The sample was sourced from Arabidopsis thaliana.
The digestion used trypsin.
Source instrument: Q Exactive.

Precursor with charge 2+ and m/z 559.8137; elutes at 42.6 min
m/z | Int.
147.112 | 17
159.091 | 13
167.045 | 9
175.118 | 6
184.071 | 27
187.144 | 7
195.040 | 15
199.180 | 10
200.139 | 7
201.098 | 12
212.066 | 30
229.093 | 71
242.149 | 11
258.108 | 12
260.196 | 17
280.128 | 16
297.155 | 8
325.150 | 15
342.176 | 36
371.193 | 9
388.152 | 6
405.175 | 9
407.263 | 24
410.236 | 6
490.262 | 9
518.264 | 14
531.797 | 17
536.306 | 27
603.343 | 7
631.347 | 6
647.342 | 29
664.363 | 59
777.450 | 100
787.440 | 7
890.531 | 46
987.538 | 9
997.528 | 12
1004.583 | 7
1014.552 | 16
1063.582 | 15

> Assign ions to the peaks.
147.112 y_1
201.098 a_2
212.066 b_2-NH3
229.093 b_2
242.149 internal-LQ
258.108 internal-QE
260.196 y_2
325.150 b_3-NH3
342.176 b_3
371.193 internal-LQE
405.175 internal-QEF
407.263 y_3
536.306 y_4
647.342 y_5-NH3
664.363 y_5
777.450 y_6
890.531 y_7
987.538 y_8-NH3
1004.583 y_8

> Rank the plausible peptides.
NNLLQEFLK (confident, 99%)

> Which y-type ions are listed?
y1, y2, y3, y4, y5, y6, y7 and y8.